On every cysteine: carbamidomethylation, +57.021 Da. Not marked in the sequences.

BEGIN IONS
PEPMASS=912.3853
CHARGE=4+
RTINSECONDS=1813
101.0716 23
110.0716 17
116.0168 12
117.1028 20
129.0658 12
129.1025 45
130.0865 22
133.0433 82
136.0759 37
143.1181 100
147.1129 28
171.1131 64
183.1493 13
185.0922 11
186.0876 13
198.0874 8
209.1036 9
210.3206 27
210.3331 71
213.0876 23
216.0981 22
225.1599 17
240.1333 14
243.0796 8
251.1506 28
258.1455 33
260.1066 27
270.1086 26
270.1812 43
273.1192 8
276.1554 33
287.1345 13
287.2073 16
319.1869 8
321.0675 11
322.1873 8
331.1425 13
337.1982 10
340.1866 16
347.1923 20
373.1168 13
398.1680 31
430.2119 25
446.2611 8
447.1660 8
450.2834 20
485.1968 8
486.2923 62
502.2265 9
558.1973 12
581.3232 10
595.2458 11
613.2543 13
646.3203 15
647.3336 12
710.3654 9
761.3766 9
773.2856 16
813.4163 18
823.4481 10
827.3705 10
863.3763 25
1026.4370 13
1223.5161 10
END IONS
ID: AVVCPDGQSQCPDGSTCCKLQSGQYGCCPLEK
P(correct): 90%
Mods: only the fixed ones | Molecular formula: C145H232N44O54S6 | Precursor error: +1.0 ppm | Share of listed intensity explained: 56% | Backbone bonds with an ion: 10 of 31 | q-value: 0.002 | Precursor neutral mass: 3645.512 Da | Order not shown by the fragments: A1-V2, P5-Q8, S9-Q24, G26-C27, P29-L30
Matched peaks: immonium Q = 101.0716, y1-18 = 129.1025, y1-17 = 130.0865, immonium C(cam) = 133.0433, immonium Y = 136.0759, a2 = 143.1181, y1 = 147.1129, b2 = 171.1131, y2-18 = 258.1455, int(PDG) = 270.1086, b3 = 270.1812, int(GQS) = 273.1192, y2 = 276.1554, int(PLE) = 340.1866, int(CPD) = 373.1168, int(PDGQ) = 398.1680, b4 = 430.2119, int(PDGQS) = 485.1968, y4 = 486.2923, int(PDGQSQ) = 613.2543, y5 = 646.3203, b8 = 827.3705, y7 = 863.3763, y8 = 1026.4370

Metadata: Derived from Macrostomum lignano. The sample: strain: DV1. Cleaved with trypsin. Precursors were fragmented using HCD; instrument: Q Exactive.